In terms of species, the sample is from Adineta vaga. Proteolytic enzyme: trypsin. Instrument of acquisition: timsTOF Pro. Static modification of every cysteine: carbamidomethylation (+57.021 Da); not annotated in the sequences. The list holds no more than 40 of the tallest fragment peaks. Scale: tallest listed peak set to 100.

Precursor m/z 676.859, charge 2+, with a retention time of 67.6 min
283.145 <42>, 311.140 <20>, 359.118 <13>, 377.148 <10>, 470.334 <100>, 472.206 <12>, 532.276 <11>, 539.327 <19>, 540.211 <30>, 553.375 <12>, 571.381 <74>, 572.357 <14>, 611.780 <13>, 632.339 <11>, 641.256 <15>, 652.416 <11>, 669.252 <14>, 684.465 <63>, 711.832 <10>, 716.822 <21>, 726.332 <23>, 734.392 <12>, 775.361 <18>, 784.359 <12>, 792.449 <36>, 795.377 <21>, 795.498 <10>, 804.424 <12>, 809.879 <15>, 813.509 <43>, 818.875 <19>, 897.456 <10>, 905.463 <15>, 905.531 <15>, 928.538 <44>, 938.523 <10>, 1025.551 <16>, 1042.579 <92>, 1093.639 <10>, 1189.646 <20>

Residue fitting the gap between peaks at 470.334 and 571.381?
A residue mass of 101.048, that of threonine (T), matches the observed gap of 101.047.

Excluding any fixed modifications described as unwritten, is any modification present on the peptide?
The answer is no.

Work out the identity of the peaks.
{"y4": 470.334, "y5": 571.381, "y6": 684.465, "y7": 813.509, "y8": 928.538, "y9": 1042.579, "y10": 1189.646, "b2": 311.140, "b4": 540.211, "b5": 669.252, "y5-H2O": 553.375, "y7-H2O": 795.498, "y9-NH3": 1025.551, "a2": 283.145, "a5": 641.256, "internal NDE": 359.118, "internal FND": 377.148, "internal NDEI": 472.206}

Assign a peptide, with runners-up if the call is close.
YFNDEITPLLK (confidence 0.99)